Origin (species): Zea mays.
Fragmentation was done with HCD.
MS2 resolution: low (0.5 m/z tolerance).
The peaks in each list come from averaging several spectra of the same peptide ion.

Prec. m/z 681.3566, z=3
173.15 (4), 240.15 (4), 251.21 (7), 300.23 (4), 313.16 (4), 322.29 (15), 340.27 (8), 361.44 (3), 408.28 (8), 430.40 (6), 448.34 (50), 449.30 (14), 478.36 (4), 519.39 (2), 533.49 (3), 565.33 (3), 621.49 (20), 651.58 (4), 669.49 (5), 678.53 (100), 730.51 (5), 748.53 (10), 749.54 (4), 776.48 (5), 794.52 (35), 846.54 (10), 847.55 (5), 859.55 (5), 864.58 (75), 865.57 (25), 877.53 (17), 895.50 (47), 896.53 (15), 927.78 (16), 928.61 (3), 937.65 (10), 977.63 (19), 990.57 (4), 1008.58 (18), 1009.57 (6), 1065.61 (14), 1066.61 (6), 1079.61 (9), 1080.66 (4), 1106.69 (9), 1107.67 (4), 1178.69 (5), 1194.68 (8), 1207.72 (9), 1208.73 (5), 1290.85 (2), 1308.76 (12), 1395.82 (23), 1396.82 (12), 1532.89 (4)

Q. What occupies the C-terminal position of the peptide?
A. Arginine (R)

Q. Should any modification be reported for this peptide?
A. No.

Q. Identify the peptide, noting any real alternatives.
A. AVPELHSTTELADGSIVFR, 99%

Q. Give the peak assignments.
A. y6 at 678.53; y8 at 864.58; y8 isotope at 865.57; y13 at 1395.82; y5 at 621.49; y9 at 977.63; y17-H2O^2 at 927.78; y2 at 322.29; b10 at 1065.61; y12 at 1308.76; y13 isotope at 1396.82; y8-H2O at 846.54; y11 at 1207.72; y10 at 1106.69; b10 isotope at 1066.61; y7-NH3 at 776.48; y11 isotope at 1208.73; b11 at 1178.69; y14 at 1532.89; y10 isotope at 1107.67; b10^2 at 533.49; y12-H2O at 1290.85